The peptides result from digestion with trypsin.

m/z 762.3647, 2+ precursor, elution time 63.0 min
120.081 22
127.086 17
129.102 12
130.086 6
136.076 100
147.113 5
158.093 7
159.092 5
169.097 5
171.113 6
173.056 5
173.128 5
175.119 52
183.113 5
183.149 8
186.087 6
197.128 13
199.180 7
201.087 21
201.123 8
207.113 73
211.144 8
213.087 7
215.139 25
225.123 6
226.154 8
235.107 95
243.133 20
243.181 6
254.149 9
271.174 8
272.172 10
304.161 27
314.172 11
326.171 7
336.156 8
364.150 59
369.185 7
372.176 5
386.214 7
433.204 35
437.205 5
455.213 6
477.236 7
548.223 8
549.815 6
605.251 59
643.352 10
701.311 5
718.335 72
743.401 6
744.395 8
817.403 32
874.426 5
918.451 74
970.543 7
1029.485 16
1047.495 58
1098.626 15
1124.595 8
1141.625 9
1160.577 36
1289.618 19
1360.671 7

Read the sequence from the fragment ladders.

Precursor m/z = 762.3647, charge = 2+, neutral mass = 1522.715 Da.

y-ion series, C-terminus onward, starting at 19.018 (water plus a proton):
y1 175.119: +156.101 = R
y2 304.161: +129.042 = E
y3 433.204: +129.043 = E
y5 605.251: +172.047 = possibly D + G (order not shown)
y6 718.335: +113.084 = L/I
y7 817.403: +99.068 = V
y8 918.451: +101.048 = T
y9 1047.495: +129.044 = E
y10 1160.577: +113.082 = L/I
y11 1289.618: +129.041 = E
From the final y ion to the whole peptide (MH+): 234.10 = possibly A + Y, or F + S, or H + P (order not shown)

b fragments, read from the N-terminus, starting with one proton (1.007):
b2 235.107: +234.100 = possibly A + Y, or F + S, or H + P (order not shown)
b3 364.150: +129.043 = E
b4 477.236: +113.086 = L/I

That gives [234.100]ELETVL[172.047]EER; these steps do not settle the rest. L is written for L/I.

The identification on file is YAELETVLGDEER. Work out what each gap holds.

234.100 = YA (calculated 234.100)
172.047 = GD (calculated 172.048)
Peptide mass: 1522.715 Da (calculated).

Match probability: 99%
Explained peaks: 136.08: Y immonium; 235.11: b2; 918.45: y8; 207.11: a2; 718.34: y6; 605.25: y5; 364.15: b3; 1047.50: y9; 175.12: y1; 1160.58: y10; 433.20: y3; 817.40: y7; 304.16: y2; 215.14: internal EL-CO; 201.09: internal AE; 243.13: internal EL; 1289.62: y11; 1029.49: y9-H2O; 314.17: internal AEL; 336.16: a3; 201.12: internal TV; 477.24: b4; 158.09: y1-NH3; 225.12: internal EL-H2O; 171.11: internal LG; 701.31: y6-NH3; 183.11: internal TV-H2O; 173.13: internal TV-CO; 372.18: internal ELE; 173.06: internal GD